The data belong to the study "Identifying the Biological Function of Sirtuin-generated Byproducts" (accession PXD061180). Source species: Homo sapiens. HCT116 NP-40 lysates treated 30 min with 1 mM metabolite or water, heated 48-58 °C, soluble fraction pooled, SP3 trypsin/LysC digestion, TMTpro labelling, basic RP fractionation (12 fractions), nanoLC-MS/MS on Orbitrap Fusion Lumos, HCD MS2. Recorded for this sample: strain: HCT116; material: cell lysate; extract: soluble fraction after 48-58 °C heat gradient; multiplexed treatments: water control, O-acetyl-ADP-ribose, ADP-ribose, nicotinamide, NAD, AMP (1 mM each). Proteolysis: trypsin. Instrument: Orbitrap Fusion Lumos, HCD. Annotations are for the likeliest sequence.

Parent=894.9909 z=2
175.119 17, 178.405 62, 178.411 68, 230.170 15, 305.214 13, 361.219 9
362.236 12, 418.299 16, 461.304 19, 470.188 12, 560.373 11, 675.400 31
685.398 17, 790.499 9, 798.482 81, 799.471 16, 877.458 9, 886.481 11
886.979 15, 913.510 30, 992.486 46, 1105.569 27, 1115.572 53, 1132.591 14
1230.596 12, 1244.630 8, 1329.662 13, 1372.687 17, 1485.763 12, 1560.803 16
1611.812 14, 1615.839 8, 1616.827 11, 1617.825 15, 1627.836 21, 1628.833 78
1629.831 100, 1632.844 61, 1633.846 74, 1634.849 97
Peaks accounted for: 175.12 -> y1, 418.30 -> b1, 675.40 -> b3, 1132.59 -> b7, 1115.57 -> b7-NH3, 886.48 -> prec-NH3²⁺, 305.21 -> cleaved tag, 886.98 -> prec-NH3²⁺+i
Shortlist:
1. (tmtpro)-LQEAQEELAGLQR | 90%
PTMs: a TMTpro tag on the N-terminus
Precursor mass error: -1.7 ppm
Matched intensity: 15%
Bonds covered: 4 of 12
Protein: CAP-Gly domain-containing linker protein 2 (CLIP2, Q9UDT6)
Precursor neutral mass: 1787.967 Da
Stretches of unproven order: Q2-E3, A4-E7, L8-Q12